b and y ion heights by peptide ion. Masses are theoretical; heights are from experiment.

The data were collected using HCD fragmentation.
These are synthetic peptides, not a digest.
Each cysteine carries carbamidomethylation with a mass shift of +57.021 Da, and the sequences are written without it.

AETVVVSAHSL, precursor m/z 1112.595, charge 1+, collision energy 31
- 302.135:28 "b3"
- 356.193:100 "y3"
- 401.203:54 "b4"
- 427.230:23 "y4"
- 500.271:52 "b5"
- 514.262:67 "y5"
- 599.340:11 "b6"
- 613.330:51 "y6"
- 686.372:10 "b7"
- 712.399:27 "y7"
- 894.468:48 "b9"
- 981.500:36 "b10"

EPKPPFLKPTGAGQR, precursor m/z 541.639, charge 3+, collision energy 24
- 175.119:3 "y1"
- 343.683:83 "y7(2+)"
- 407.730:17 "y8(2+)"
- 488.258:12 "y5"
- 586.333:9 "y11(2+)"
- 589.305:11 "y6"
- 634.859:84 "y12(2+)"
- 686.358:100 "y7"
- 698.907:6 "y13(2+)"
- 809.456:5 "b7"
- 937.551:4 "b8"

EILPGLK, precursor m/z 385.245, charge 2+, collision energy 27
- 147.113:4 "y1"
- 207.639:9 "y4(2+)"
- 243.134:4 "b2"
- 260.197:5 "y2"
- 264.181:5 "y5(2+)"
- 317.218:12 "y3"
- 356.218:1 "b3"
- 414.271:100 "y4"
- 527.355:23 "y5"
- 640.439:1 "y6"

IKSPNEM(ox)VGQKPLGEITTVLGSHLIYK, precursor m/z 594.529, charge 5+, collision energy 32
- 147.113:28 "y1"
- 242.186:34 "b2"
- 254.150:5 "y6(3+)"
- 310.176:33 "y2"
- 329.218:15 "b3"
- 335.182:8 "b6(2+)"
- 337.205:5 "y5(2+)"
- 380.721:6 "y6(2+)"
- 408.700:12 "b7(2+)"
- 409.232:19 "y7(2+)"
- 411.240:2 "y11(3+)"
- 423.260:11 "y3"
- 426.271:2 "b4"
- 458.234:2 "b8(2+)"
- 465.774:49 "y8(2+)"
- 515.308:24 "y9(2+)"
- 536.344:12 "y4"
- 540.314:8 "b5"
- 542.284:2 "b15(3+)"
- 565.832:18 "y10(2+)"
- 581.001:5 "y16(3+)"
- 614.821:2 "b11(2+)"
- 616.356:30 "y11(2+)"
- 623.700:2 "y17(3+)"
- 663.348:7 "b12(2+)"
- 669.357:14 "b6"
- 672.898:3 "y12(2+)"
- 673.403:14 "y5"
- 685.393:8 "y19(3+)"
- 718.416:5 "y20(3+)"
- 748.401:8 "b14(2+)"
- 760.435:18 "y6"
- 765.930:5 "y14(2+)"
- 810.442:7 "y22(3+)"
- 812.922:39 "b15(2+)"
- 816.392:11 "b7"
- 817.457:100 "y7"
- 822.472:7 "y15(2+)"
- 849.460:3 "b24(3+)"
- 869.464:11 "b16(2+)"
- 870.998:19 "y16(2+)"
- 930.541:74 "y8"
- 935.046:3 "y17(2+)"
- 1029.609:19 "y9"
- 1100.541:4 "b10"
- 1130.657:14 "y10"
- 1231.704:8 "y11"

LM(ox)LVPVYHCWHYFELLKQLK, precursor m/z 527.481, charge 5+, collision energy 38
- 147.113:78 "y1"
- 260.197:55 "y2"
- 261.127:100 "b2"
- 374.211:52 "b3"
- 388.255:42 "y3"
- 473.279:33 "b4"
- 516.350:51 "y4"
- 601.312:8 "y13(3+)"
- 629.434:28 "y5"
- 659.880:15 "y10(2+)"
- 721.040:6 "y16(3+)"
- 742.519:21 "y6"
- 832.935:5 "y12(2+)"
- 871.561:22 "y7"
- 1018.630:27 "y8"
- 1181.693:7 "y9"

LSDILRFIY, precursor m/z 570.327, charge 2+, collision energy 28
- 182.081:42 "y1"
- 201.123:39 "b2"
- 295.165:7 "y2"
- 316.150:35 "b3"
- 349.713:7 "b6(2+)"
- 412.755:1 "y6(2+)"
- 423.248:18 "b7(2+)"
- 429.234:11 "b4"
- 442.234:1 "y3"
- 479.790:7 "b8(2+)"
- 513.785:1 "y8(2+)"
- 542.318:2 "b5"
- 598.335:27 "y4"
- 698.420:19 "b6"
- 711.419:65 "y5"
- 824.503:27 "y6"
- 845.488:60 "b7"
- 939.530:100 "y7"
- 958.572:58 "b8"
- 1026.562:74 "y8"

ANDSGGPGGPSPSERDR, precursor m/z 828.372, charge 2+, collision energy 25
- 175.119:14 "y1"
- 290.146:1 "y2"
- 446.247:3 "y3"
- 577.781:3 "y11(2+)"
- 606.292:1 "y12(2+)"
- 634.803:2 "y13(2+)"
- 656.263:1 "b8"
- 678.319:100 "y14(2+)"
- 713.285:1 "b9"
- 735.832:4 "y15(2+)"
- 943.459:1 "y8"
- 1081.454:1 "b13"
- 1210.497:2 "b14"
- 1481.625:11 "b16"

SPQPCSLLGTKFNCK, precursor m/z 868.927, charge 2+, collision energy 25
- 307.143:11 "y2"
- 313.151:16 "b3"
- 421.186:10 "y3"
- 568.255:14 "y4"
- 696.350:9 "y5"
- 712.855:100 "y12(2+)"
- 770.350:9 "b7"
- 776.884:23 "y13(2+)"
- 825.411:20 "y14(2+)"
- 854.419:26 "y7"
- 883.434:8 "b8"
- 940.456:6 "b9"
- 967.503:22 "y8"
- 1167.619:8 "y10"
- 1316.667:7 "b12"
- 1424.703:94 "y12"
- 1430.710:6 "b13"
- 1552.761:6 "y13"

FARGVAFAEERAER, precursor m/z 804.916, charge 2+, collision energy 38
- 175.119:100 "y1"
- 219.113:20 "b2"
- 304.162:11 "y2"
- 375.199:51 "y3"
- 375.208:51 "b7(2+)"
- 432.235:9 "b4"
- 531.300:20 "y4"
- 531.304:20 "b5"
- 602.341:10 "b6"
- 617.812:31 "y11(2+)"
- 617.820:31 "b11(2+)"
- 653.339:9 "b12(2+)"
- 660.342:10 "y5"
- 717.860:48 "b13(2+)"
- 731.381:6 "y13(2+)"
- 749.409:19 "b7"
- 820.446:20 "b8"
- 860.422:6 "y7"
- 949.489:41 "b9"
- 1007.490:5 "y8"
- 1078.528:47 "y9"
- 1078.532:47 "b10"
- 1234.617:12 "y11"
- 1234.633:12 "b11"
- 1434.712:6 "b13"